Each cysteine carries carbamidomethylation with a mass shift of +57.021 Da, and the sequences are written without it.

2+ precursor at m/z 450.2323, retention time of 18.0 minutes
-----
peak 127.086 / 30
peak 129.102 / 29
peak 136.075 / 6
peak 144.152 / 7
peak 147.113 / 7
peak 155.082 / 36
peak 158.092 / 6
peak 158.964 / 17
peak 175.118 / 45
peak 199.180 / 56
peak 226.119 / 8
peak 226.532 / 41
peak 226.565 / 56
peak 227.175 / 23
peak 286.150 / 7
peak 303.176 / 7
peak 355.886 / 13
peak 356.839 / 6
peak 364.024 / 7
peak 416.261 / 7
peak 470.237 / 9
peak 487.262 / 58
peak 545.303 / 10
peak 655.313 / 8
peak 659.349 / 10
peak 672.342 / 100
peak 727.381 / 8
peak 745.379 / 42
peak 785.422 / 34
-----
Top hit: GPAEELQR (prob. 99%)
PTMs: none
Chemical formula: C37H62N12O14
Theoretical neutral mass: 898.4508 Da
Precursor error: -0.9 ppm
Matched intensity: 30%
Cleavages seen: 6 of 7
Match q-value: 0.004
Neutral mass: 898.450 Da
Stretches of unproven order: G1-P2
Interpreted peaks:
175.118: y1
745.379: y6
155.082: b2
127.086: a2
545.303: y4
226.119: b3
727.381: y6-H2O
303.176: y2
416.261: y3
286.150: y2-NH3
158.092: y1-NH3

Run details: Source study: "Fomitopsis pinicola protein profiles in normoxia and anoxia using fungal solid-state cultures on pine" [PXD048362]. This one is from Fomitopsis pinicola. Peptides were generated by digestion with trypsin. Instrument of acquisition: Orbitrap Exploris 480.